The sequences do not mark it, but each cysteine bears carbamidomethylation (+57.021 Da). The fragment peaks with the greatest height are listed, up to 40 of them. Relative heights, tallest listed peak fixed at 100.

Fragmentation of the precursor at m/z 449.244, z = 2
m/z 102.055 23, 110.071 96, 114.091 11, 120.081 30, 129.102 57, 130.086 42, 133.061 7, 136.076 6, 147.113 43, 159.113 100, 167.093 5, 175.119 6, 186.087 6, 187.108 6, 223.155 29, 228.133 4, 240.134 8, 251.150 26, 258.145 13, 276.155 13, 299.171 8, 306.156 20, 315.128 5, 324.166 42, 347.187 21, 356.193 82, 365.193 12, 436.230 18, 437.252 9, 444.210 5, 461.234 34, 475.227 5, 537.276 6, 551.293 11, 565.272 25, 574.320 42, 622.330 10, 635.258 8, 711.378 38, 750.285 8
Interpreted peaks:
147.11	y1 +K
276.16	y2 +E
461.23	y4 +NA
574.32	y5 +I
711.38	y6 +H
356.19	y6 2+
187.11	b2 +SV
324.17	b3 +H
437.25	b4 +I
551.29	b5 +N
622.33	b6 +A
129.10	y1-H2O
130.09	y1-NH3
258.15	y2-H2O
444.21	y4-NH3
306.16	b3-H2O
159.11	a2
186.09	int NA
223.16	int HI-CO
228.13	int IN
251.15	int HI
299.17	int INA
315.13	int NAE
365.19	int HIN
436.23	int HINA
102.06	E immonium
110.07	H immonium
Match: SVHINAEK [0.99]
Modified residues: none
Elemental formula: C38H64N12O13
Calculated mass: 896.4716 Da
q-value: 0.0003
Source protein: Purine nucleoside phosphorylase DeoD-type (deoD, A0A9Q3LEX1)
Protein positions: 2-9
Observed mass: 896.473 Da

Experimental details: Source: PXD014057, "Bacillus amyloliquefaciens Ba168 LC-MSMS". The sample originates from Bacillus amyloliquefaciens. Experimental condition: strain: Ba168 (CGMCC 6462); material: culture supernatant proteins; medium: inorganic nitrogen medium (glucose, ammonium sulfate); time: 72 h; extract: ammonium sulfate precipitate, tryptic digest. enzyme=trypsin. Analysis was carried out on Q Exactive.